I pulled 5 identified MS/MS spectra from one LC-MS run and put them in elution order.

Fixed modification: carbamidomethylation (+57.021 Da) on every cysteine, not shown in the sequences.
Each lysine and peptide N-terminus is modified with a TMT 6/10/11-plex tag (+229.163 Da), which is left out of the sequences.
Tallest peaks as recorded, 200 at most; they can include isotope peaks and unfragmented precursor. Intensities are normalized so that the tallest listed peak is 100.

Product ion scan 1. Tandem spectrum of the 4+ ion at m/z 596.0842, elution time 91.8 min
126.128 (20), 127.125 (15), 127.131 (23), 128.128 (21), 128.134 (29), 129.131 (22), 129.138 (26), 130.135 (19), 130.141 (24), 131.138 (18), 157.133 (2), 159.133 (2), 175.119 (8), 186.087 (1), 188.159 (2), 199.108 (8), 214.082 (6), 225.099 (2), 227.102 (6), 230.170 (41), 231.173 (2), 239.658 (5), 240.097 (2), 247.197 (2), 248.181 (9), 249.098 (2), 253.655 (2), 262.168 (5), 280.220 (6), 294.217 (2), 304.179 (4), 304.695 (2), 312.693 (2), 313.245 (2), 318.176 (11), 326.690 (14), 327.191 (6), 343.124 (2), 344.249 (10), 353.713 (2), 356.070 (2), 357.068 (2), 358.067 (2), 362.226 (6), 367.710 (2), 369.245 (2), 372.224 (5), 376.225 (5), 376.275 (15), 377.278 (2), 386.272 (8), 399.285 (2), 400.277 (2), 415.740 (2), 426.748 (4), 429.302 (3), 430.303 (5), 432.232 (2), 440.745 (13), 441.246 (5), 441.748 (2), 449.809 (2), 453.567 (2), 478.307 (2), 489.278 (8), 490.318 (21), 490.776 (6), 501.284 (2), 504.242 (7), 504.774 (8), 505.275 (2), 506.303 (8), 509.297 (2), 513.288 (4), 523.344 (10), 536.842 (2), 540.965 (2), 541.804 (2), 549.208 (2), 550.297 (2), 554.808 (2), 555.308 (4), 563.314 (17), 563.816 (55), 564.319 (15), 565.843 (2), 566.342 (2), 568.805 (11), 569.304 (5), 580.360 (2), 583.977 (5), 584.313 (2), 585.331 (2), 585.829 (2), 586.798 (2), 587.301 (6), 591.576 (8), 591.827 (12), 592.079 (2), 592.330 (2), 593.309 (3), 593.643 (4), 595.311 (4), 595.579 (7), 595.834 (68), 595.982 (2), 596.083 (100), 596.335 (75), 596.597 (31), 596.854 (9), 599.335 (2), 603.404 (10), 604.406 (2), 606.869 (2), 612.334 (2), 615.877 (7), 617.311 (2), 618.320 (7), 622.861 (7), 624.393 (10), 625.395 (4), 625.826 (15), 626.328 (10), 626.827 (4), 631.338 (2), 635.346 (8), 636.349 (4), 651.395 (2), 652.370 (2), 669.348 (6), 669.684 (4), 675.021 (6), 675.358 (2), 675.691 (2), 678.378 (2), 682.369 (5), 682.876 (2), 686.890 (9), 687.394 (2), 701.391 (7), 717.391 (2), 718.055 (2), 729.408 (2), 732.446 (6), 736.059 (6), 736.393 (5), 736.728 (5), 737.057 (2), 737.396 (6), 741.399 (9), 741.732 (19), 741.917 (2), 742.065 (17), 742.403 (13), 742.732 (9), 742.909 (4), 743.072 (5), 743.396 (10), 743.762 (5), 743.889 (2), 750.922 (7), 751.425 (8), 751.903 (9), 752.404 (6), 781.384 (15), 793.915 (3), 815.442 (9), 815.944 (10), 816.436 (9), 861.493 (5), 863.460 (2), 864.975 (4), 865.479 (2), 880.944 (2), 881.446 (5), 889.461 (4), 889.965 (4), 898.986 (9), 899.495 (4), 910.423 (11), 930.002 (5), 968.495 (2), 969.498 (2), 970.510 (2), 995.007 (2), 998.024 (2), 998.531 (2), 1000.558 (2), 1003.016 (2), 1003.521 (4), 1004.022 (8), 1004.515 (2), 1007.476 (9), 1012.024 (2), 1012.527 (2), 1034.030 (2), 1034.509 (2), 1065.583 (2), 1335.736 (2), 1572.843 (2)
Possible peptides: {"RHEVEQQNIREELNK picked at isotope +1": "near certain, 99%"}
Elemental formula: C95[13C]8H172N30[15N]2O32
From protein: Serine/threonine-protein kinase TAO3 (TAOK3, Q9H2K8)
Protein positions: 623-637
Precursor neutral mass: 2380.308 Da (M+1 peak)
What each peak is: 596.083 prec^4+i | 596.335 prec^4+2i | 595.834 prec^4 | 230.170 cleaved tag | 128.134 reporter | 129.138 reporter | 130.141 reporter | 127.131 reporter | 129.131 reporter | 128.128 reporter | 490.318 y(2) | 126.128 reporter | 130.135 reporter | 131.138 reporter | 127.125 reporter | 376.275 y(1) | 625.826 b(8)^2 | 326.690 b(3)^2 | 440.745 b(5)^2 | 591.827 prec-NH3^4+i | 568.805 b(7)^2 | 318.176 b(3)-NH3^2 | 626.328 b(8)^2+i | 815.944 y(11)^2+i | 603.404 y(3) | 751.903 b(10)-NH3^2 | 815.442 y(11)^2 | 686.890 y(9)^2 | 504.774 b(6)^2 | 635.346 b(3)-NH3 | 591.576 prec-NH3^4 | 386.272 b(1) | 1004.022 b(14)^2+2i | 506.303 b(2)-NH3 | 751.425 y(10)^2+i | 750.922 y(10)^2 | 622.861 y(8)^2 | 327.191 b(3)^2+i | 752.404 b(10)-NH3^2+i | 732.446 y(4) | 262.168 b(2)^2 | 376.225 b(4)^2 | 441.246 b(5)^2+i | 682.369 b(9)^2 | 861.493 y(5) | 881.446 b(12)-NH3^2+i | 569.304 b(7)^2+i | 889.965 b(12)^2+i | 889.461 b(12)^2 | 593.643 b(12)^3+i | 864.975 y(12)^2 | 636.349 b(3)-NH3+i | 1003.521 b(14)^2+i | 626.827 b(8)^2+2i | 593.309 b(12)^3 | 863.460 b(5)-NH3 | 678.378 y(9)-NH3^2 | 998.531 y(14)^2+i | 432.232 b(5)-NH3^2 | 617.311 b(8)-NH3^2 | 377.278 y(1)+i | 865.479 y(12)^2+i | 1000.558 y(6)-NH3 | 550.297 b(11)^3 | 566.342 y(7)^2+i | 592.079 prec-NH3^4+2i | 505.275 b(6)^2+i | 1004.515 b(14)^2+3i | 367.710 b(4)-NH3^2 | 687.394 y(9)^2+i | 880.944 b(12)-NH3^2 | 604.406 y(3)+i | 652.370 b(3) | 741.917 y(10)-H2O^2 | 253.655 b(2)-NH3^2 | 592.330 prec-NH3^4+3i | 565.843 y(7)^2 | 1003.016 b(14)^2 | 231.173 cleaved tag+i | 441.748 b(5)^2+2i | 509.297 y(6)^2 | 998.024 y(14)^2 | 682.876 b(9)^2+i

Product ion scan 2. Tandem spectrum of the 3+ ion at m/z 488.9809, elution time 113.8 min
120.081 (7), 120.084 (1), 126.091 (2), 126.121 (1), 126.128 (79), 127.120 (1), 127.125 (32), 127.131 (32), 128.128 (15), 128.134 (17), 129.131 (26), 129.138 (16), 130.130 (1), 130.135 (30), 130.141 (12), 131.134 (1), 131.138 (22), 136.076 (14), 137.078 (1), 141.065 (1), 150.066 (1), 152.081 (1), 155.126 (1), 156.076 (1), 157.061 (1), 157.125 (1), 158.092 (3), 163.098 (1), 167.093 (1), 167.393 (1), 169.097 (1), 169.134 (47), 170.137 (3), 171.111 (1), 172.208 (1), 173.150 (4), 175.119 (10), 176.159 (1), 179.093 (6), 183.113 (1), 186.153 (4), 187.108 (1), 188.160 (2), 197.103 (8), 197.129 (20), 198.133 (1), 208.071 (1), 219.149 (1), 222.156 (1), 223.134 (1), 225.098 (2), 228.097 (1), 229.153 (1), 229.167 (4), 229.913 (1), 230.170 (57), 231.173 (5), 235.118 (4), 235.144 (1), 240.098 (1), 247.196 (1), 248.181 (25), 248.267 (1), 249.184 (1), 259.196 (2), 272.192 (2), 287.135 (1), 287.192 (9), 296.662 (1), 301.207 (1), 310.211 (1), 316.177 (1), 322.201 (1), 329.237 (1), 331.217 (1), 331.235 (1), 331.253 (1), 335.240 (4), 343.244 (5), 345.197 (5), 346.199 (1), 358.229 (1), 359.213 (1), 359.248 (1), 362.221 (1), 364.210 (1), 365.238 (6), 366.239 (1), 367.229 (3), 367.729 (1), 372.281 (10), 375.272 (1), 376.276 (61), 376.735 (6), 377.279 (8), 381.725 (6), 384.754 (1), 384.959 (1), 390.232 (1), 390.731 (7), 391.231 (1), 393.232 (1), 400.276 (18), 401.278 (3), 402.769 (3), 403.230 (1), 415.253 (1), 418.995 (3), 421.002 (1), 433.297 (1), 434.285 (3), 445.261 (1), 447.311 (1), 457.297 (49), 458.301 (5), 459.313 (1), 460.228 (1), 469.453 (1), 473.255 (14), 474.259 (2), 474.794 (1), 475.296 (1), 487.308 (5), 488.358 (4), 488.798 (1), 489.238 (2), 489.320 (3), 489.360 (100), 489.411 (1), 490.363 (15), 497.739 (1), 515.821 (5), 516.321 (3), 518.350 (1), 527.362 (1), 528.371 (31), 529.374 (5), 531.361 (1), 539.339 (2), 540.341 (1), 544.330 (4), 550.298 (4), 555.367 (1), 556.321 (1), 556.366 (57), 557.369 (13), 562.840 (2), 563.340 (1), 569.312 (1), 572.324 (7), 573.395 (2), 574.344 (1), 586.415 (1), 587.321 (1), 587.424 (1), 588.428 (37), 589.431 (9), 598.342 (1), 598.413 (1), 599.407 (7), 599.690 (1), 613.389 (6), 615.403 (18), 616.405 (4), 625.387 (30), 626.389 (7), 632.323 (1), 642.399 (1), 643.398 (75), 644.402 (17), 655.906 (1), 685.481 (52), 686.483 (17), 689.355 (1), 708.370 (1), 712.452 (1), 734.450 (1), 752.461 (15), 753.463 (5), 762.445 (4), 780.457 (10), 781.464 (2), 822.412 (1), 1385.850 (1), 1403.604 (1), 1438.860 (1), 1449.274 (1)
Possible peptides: {"GLGVSHPVLK": "near certain, 99%"}
Elemental formula: C62[13C]8H119N15[15N]2O16
From protein: Cytochrome b-c1 complex subunit 2, mitochondrial (UQCRC2, P22695)
Protein positions: 222-231
Precursor neutral mass: 1463.921 Da
What each peak is: 126.128 reporter | 643.398 b(5) | 376.276 y(1) | 230.170 cleaved tag | 556.366 b(4) | 685.481 y(4) | 457.297 b(3) | 169.134 PV-CO internal | 588.428 y(3) | 127.131 reporter | 127.125 reporter | 528.371 a(4) | 130.135 reporter | 625.387 b(5)-H2O | 129.131 reporter | 131.138 reporter | 197.129 PV internal | 615.403 a(5) | 400.276 b(2) | 128.134 reporter | 644.402 b(5)+i | 686.483 y(4)+i | 129.138 reporter | 128.128 reporter | 752.461 a(6) | 557.369 b(4)+i | 130.141 reporter | 372.281 a(2) | 780.457 b(6) | 287.192 b(1) | 589.431 y(3)+i | 377.279 y(1)+i | 197.103 SH-CO internal | 390.731 b(6)^2 | 626.389 b(5)-H2O+i | 381.725 b(6)-H2O^2 | 753.463 a(6)+i | 529.374 a(4)+i | 231.173 cleaved tag+i | 458.301 b(3)+i | 343.244 y(4)^2 | 762.445 b(6)-H2O | 235.118 HP internal | 616.405 a(5)+i | 401.278 b(2)+i | 170.137 PV-CO internal+i | 225.098 SH internal | 259.196 a(1) | 781.464 b(6)+i | 359.248 y(1)-NH3 | 130.130 reporter | 310.211 PVL internal | 131.134 reporter | 187.108 VS internal | 391.231 b(6)^2+i | 127.120 reporter | 126.121 reporter | 198.133 PV internal+i | 171.111 LG internal | 169.097 VS-H2O internal

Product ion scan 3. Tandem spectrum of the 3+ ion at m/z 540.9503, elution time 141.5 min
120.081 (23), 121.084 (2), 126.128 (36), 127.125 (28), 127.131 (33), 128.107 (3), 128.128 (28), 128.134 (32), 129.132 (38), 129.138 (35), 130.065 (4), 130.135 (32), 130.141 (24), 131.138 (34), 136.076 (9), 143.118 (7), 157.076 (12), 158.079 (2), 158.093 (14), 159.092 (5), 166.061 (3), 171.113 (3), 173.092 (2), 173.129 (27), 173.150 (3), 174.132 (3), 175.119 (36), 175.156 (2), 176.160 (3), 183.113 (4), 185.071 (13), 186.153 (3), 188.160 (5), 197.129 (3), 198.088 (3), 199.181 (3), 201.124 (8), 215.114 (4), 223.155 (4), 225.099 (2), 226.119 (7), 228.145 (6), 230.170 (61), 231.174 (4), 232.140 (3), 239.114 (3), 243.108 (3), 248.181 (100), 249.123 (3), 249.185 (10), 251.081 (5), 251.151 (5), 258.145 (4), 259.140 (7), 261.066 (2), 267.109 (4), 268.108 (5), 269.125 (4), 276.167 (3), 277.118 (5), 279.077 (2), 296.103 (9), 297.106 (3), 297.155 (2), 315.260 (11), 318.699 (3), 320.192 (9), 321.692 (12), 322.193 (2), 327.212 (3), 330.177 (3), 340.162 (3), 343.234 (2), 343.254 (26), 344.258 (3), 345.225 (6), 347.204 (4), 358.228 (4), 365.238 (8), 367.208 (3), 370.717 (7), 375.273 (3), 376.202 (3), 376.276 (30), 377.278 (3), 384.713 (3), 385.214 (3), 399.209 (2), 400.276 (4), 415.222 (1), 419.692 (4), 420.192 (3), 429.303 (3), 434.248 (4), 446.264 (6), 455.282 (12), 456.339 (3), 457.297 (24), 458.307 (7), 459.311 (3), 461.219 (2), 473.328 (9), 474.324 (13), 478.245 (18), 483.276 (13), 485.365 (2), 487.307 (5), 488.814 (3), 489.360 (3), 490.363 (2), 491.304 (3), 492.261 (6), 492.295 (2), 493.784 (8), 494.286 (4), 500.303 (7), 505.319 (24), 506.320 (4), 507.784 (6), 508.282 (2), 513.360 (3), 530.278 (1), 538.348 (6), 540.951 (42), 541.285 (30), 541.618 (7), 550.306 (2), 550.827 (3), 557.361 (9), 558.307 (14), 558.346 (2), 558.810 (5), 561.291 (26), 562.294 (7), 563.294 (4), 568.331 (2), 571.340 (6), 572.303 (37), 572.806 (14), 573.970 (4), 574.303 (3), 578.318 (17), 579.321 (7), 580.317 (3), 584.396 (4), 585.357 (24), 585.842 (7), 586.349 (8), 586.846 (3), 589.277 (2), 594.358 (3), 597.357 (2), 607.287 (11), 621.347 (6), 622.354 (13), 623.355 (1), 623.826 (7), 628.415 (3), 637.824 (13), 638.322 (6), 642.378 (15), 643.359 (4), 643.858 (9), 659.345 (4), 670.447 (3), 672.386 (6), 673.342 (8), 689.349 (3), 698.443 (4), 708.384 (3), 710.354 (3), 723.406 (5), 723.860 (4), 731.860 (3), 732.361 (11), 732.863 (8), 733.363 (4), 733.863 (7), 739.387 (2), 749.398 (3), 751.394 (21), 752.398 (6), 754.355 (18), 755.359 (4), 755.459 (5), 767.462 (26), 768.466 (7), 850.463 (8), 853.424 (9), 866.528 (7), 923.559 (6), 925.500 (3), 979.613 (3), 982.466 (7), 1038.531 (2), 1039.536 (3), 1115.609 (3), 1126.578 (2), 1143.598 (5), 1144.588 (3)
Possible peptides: {"D[-18.0106]GVREVFEMATR": "very likely, 85%"}
Elemental formula: C67[13C]4H114N19[15N]O21S
From protein: Transforming protein RhoA (RHOA, P61586)
Protein positions: 165-176
Precursor neutral mass: 1619.829 Da
What each peak is: 230.170 cleaved tag | 540.951 prec^3 | 129.132 reporter | 572.303 b(8)^2 | 175.119 y(1) | 126.128 reporter | 129.138 reporter | 131.138 reporter | 127.131 reporter | 130.135 reporter | 128.134 reporter | 541.285 prec^3+i | 127.125 reporter | 128.128 reporter | 130.141 reporter | 120.081 imm. F | 751.394 b(5)-NH3 | 478.245 y(4) | 754.355 y(6) | 572.806 b(8)^2+i | 158.093 y(1)-NH3 | 622.354 b(4)-NH3 | 483.276 b(3) | 637.824 b(9)^2 | 455.282 a(3) | 607.287 y(5) | 320.192 b(4)^2 | 853.424 y(7) | 673.342 b(10)^2 | 850.463 b(6)-NH3 | 259.140 y(2)-NH3 | 982.466 y(8) | 541.618 prec^3+2i | 507.784 b(7)^2 | 752.398 b(5)-NH3+i | 638.322 b(9)^2+i | 1143.598 b(8) | 347.204 y(3) | 231.174 cleaved tag+i | 434.248 b(6)^2 | 755.359 y(6)+i | 723.860 b(11)^2 | 330.177 y(3)-NH3 | 276.167 y(2) | 384.713 b(5)^2 | 1115.609 a(8) | 376.202 b(5)-NH3^2 | 589.277 y(5)-H2O | 508.282 b(7)^2+i | 461.219 y(4)-NH3 | 121.084 imm. F+i | 1126.578 b(8)-NH3 | 623.355 b(4)-NH3+i

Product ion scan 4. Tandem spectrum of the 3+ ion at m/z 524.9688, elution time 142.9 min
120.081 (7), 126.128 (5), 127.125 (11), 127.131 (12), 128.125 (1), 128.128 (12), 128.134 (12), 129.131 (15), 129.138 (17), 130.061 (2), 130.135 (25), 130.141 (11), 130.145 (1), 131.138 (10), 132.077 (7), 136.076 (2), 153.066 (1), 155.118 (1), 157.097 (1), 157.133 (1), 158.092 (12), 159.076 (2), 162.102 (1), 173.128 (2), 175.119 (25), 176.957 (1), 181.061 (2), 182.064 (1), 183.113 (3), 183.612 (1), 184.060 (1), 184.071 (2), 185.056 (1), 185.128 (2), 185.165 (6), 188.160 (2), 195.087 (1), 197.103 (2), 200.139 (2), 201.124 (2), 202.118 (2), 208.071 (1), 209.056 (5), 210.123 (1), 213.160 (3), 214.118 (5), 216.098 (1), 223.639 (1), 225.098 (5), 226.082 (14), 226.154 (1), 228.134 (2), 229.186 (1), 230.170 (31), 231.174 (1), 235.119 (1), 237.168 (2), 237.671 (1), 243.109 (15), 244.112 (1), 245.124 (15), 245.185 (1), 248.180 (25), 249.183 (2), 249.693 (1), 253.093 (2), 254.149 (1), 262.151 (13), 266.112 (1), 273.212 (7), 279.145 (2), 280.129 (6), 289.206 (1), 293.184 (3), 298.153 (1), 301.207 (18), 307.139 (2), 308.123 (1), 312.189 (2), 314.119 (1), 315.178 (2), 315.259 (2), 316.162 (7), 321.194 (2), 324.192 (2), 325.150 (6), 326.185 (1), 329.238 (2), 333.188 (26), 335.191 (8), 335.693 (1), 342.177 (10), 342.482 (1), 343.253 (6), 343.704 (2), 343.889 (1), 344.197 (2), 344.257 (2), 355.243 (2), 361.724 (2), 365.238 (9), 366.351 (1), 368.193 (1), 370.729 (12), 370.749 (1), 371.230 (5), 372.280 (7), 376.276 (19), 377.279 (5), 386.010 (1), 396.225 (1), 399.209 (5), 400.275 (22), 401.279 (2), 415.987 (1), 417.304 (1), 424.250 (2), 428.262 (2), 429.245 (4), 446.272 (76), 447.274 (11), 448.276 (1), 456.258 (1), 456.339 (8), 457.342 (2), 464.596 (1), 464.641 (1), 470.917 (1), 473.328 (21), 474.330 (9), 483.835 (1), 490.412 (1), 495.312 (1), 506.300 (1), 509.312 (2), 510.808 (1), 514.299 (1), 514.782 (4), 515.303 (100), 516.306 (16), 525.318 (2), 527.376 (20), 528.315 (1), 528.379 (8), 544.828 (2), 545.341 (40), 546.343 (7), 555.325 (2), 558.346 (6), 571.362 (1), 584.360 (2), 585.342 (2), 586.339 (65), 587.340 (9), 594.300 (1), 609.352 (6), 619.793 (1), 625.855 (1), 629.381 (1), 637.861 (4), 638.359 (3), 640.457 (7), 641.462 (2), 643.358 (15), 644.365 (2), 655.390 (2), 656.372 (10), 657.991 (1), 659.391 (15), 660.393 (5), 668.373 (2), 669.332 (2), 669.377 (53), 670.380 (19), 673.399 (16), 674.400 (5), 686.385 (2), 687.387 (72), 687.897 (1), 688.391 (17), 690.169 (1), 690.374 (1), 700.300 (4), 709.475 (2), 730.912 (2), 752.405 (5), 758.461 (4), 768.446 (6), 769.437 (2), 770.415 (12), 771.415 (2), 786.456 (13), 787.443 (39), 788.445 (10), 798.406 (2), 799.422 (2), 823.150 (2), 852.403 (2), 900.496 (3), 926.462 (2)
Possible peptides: {"AVDATVNQVLASR": "near certain, 99%"}
Elemental formula: C64[13C]4H118N19[15N]O22
From protein: Protein disulfide-isomerase A6 (PDIA6, Q15084)
Protein positions: 219-231
Precursor neutral mass: 1571.885 Da
What each peak is: 515.303 b(3) | 446.272 y(4) | 687.387 b(5) | 586.339 b(4) | 669.377 b(5)-H2O | 545.341 y(5) | 787.443 y(7) | 230.170 cleaved tag | 333.188 y(3) | 175.119 y(1) | 130.135 reporter | 400.275 b(2) | 670.380 b(5)-H2O+i | 301.207 b(1) | 129.138 reporter | 688.391 b(5)+i | 516.306 b(3)+i | 673.399 y(6) | 243.109 NQ internal | 245.124 y(2)-NH3 | 129.131 reporter | 659.391 a(5) | 786.456 b(6) | 262.151 y(2) | 158.092 y(1)-NH3 | 128.128 reporter | 128.134 reporter | 770.415 y(7)-NH3 | 127.131 reporter | 447.274 y(4)+i | 130.141 reporter | 127.125 reporter | 342.177 VNQ internal | 656.372 y(6)-NH3 | 131.138 reporter | 788.445 y(7)+i | 587.340 b(4)+i | 546.343 y(5)+i | 316.162 y(3)-NH3 | 273.212 a(1) | 372.280 a(2) | 558.346 a(4) | 768.446 b(6)-H2O | 185.165 VL-CO internal | 371.230 VLAS internal | 126.128 reporter | 674.400 y(6)+i | 214.118 VN internal | 660.393 a(5)+i | 758.461 a(6) | 429.245 y(4)-NH3 | 213.160 VL internal | 900.496 b(7) | 183.113 TV-H2O internal | 655.390 y(6)-H2O | 200.139 QV-CO internal | 771.415 y(7)-NH3+i | 185.128 LA internal | 173.128 TV-CO internal | 428.262 y(4)-H2O | 228.134 QV internal | 401.279 b(2)+i | 315.178 y(3)-H2O | 201.124 TV internal | 769.437 y(7)-H2O | 159.076 AS internal | 244.112 NQ internal+i | 528.315 y(5)-NH3 | 448.276 y(4)+2i | 130.145 reporter | 231.174 cleaved tag+i | 223.639 y(4)^2 | 157.133 LA-CO internal | 128.125 reporter

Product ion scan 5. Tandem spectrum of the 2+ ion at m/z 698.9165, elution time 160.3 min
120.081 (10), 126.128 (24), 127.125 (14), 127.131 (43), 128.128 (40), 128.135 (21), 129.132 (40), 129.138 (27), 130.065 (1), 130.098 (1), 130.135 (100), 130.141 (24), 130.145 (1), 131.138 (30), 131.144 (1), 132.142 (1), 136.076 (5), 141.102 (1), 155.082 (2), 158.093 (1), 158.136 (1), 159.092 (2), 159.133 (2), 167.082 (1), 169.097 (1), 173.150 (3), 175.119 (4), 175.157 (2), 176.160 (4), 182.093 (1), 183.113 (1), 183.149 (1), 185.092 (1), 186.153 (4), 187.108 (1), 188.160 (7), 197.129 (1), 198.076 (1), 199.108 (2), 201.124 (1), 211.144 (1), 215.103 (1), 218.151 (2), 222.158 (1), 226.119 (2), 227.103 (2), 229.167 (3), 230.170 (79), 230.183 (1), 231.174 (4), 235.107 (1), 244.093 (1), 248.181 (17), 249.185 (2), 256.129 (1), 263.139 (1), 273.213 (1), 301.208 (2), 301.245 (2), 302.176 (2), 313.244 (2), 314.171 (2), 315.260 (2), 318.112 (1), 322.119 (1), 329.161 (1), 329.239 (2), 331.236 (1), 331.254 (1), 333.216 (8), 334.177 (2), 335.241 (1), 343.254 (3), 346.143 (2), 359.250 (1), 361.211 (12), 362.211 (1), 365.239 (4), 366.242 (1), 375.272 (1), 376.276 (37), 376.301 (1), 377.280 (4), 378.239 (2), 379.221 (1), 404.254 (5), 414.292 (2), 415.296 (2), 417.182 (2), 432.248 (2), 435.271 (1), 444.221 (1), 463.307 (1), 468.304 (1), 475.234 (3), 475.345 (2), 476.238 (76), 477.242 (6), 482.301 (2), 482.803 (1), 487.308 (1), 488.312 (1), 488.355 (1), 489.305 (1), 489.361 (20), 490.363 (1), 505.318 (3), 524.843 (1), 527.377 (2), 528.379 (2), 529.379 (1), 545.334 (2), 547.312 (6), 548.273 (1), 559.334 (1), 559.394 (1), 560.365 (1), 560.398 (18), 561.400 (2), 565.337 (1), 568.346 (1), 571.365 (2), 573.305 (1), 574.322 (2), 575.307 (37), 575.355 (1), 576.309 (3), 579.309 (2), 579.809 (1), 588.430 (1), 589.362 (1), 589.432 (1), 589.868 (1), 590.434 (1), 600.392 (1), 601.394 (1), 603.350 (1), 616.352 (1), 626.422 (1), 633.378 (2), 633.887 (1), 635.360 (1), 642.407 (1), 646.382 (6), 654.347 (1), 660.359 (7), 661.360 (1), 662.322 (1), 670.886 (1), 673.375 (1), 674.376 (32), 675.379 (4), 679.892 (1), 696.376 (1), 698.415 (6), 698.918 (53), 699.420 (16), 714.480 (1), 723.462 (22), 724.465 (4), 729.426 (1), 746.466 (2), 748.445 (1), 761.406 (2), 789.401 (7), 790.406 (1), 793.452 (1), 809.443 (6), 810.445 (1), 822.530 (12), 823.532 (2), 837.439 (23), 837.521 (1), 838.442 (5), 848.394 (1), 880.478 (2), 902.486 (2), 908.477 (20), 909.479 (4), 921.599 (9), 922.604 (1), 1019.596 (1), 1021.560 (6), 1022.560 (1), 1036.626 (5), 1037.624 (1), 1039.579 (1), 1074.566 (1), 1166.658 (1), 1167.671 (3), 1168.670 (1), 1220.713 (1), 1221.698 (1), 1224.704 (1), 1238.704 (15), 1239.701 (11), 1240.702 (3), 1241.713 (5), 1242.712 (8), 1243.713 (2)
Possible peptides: {"MDVVYALK": "near certain, 99%"}
Elemental formula: C59[13C]8H111N11[15N]2O16S
From protein: Histone H4 (H4C1, P62805)
Protein positions: 85-92
Precursor neutral mass: 1395.818 Da
What each peak is: 130.135 reporter | 230.170 cleaved tag | 476.238 b(2) | 698.918 prec^2 | 127.131 reporter | 128.128 reporter | 129.132 reporter | 376.276 y(1) | 575.307 b(3) | 674.376 b(4) | 131.138 reporter | 129.138 reporter | 130.141 reporter | 126.128 reporter | 837.439 b(5) | 723.462 y(4) | 128.135 reporter | 489.361 y(2) | 908.477 b(6) | 560.398 y(3) | 699.420 prec^2+i | 127.125 reporter | 822.530 y(5) | 361.211 b(1) | 921.599 y(6) | 333.216 a(1) | 477.242 b(2)+i | 1021.560 b(7) | 646.382 a(4) | 547.312 a(3) | 809.443 a(5) | 136.076 imm. Y | 1036.626 y(7) | 838.442 b(5)+i | 909.479 b(6)+i | 231.174 cleaved tag+i | 675.379 b(4)+i | 377.280 y(1)+i | 724.465 y(4)+i | 576.309 b(3)+i | 823.532 y(5)+i | 561.400 y(3)+i | 314.171 DVV internal | 880.478 a(6) | 334.177 VYA internal | 490.363 y(2)+i | 810.445 a(5)+i | 1037.624 y(7)+i | 359.250 y(1)-NH3 | 215.103 DV internal | 130.145 reporter | 1022.560 b(7)+i | 131.144 reporter | 362.211 VVY internal | 922.604 y(6)+i | 263.139 VY internal | 187.108 DV-CO internal | 235.107 YA internal | 132.142 reporter+i | 1019.596 y(7)-NH3

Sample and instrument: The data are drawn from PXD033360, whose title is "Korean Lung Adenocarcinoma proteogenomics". organism=Homo sapiens. Sample conditions: material: lung tissue; clinical group: never-smoker lung adenocarcinoma without EGFR or ALK alteration; extract: tryptic peptides, high-pH reversed-phase fraction, global proteome; fraction: 20. The digestion used trypsin. The measurements used Q Exactive as the mass spectrometer and HCD for fragmentation.